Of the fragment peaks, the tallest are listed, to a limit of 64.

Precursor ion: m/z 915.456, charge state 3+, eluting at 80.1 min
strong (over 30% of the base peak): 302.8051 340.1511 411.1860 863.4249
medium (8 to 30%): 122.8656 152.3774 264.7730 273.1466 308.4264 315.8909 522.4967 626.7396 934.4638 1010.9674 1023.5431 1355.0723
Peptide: (-17.03)-QEVALSLWLSFSDHTLAPAELYDR (60%)
Measured neutral mass: 2743.346 Da
Matched peaks: [(340.1511, "b(3)"), (411.1860, "b(4)"), (863.4249, "y(7)"), (934.4638, "y(8)"), (1023.5431, "b(9)")]

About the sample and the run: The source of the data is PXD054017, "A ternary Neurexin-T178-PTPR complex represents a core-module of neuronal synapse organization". The study's record names Mus musculus and Rattus norvegicus. Sample details: genotype: T178B knockdown (shRNA); treatment: affinity purification with anti-PTPRS; method: Q Exactive HF-X, HCD top25. The proteins had been digested by trypsin.